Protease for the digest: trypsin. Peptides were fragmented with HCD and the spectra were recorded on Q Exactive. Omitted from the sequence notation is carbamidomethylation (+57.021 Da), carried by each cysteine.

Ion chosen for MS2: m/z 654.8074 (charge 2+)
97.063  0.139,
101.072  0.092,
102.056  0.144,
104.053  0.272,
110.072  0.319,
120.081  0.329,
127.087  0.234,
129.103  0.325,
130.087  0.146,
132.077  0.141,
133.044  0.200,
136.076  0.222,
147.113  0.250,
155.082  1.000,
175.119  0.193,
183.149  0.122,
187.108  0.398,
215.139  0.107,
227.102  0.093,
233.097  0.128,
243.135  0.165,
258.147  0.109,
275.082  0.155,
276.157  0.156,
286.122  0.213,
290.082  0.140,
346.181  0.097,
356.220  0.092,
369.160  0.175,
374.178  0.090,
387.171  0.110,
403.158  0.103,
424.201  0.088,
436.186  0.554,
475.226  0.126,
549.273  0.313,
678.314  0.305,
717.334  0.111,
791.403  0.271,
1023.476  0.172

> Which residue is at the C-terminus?
Lysine (K)

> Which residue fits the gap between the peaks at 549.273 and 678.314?
The gap comes to 129.041. The residue that fits is glutamate (E), residue mass 129.043.

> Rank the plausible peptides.
PGMTMIEICEK
Posterior probability: 0.99
Also possible: n/a

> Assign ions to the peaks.
imm E (102.056) | imm M (104.053) | a2 (127.087) | y1-18 (129.103) | y1-17 (130.087) | imm C(cam) (133.044) | y1 (147.113) | b2 (155.082) | IE-28 internal (215.139) | MT internal (233.097) | IE internal (243.135) | y2-18 (258.147) | y2 (276.157) | b3 (286.122) | CE internal (290.082) | TMI internal (346.181) | IEI internal (356.220) | b4-18 (369.160) | MIE internal (374.178) | b4 (387.171) | y3 (436.186) | TMIE internal (475.226) | y4 (549.273) | y5 (678.314) | y6 (791.403) | y8 (1023.476)

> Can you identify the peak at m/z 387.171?
The m/z 387.171 peak is b4, meaning the first 4 residues (PGMT), charge 1+.

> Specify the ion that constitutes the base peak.
m/z 155.082 corresponds to b2, i.e. the first 2 residues (PG), charge 1+.

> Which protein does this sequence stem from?
Methionine aminopeptidase 2 (METAP2, P50579), residues 189 to 199.

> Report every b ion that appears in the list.
b2, b3 and b4.